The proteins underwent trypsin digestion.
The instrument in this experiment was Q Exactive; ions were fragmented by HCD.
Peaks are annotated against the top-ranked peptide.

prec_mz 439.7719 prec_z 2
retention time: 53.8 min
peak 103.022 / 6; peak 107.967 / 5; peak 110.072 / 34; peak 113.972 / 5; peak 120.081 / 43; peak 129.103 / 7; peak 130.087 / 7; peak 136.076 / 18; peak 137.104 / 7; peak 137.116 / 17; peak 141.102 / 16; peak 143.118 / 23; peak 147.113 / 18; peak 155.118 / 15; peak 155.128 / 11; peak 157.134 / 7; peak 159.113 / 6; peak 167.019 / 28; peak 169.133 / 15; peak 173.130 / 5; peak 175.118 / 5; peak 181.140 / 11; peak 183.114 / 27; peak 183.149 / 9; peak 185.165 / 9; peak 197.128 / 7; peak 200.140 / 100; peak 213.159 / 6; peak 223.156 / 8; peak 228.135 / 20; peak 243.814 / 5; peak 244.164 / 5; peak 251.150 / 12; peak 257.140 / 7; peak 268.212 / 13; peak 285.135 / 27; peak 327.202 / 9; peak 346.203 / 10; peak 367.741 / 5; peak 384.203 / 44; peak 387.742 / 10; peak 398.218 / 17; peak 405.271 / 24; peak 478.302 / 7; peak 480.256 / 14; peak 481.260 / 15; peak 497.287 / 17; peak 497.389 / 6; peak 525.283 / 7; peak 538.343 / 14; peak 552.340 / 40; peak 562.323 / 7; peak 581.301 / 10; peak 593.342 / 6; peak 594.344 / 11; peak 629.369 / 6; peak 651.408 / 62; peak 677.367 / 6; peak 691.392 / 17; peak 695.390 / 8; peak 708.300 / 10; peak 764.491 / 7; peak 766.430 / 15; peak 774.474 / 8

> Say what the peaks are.
110.072 = immonium H; 120.081 = immonium F; 137.116 = y1-H2O; 155.128 = y1; 200.140 = a2; 228.135 = b2; 268.212 = y2; 327.202 = b3; 384.203 = VFH internal; 398.218 = FHL internal; 405.271 = y3; 497.287 = LVFH internal; 552.340 = y4; 651.408 = y5; 764.491 = y6

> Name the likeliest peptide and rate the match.
NLVFHLK[+8.0142], firm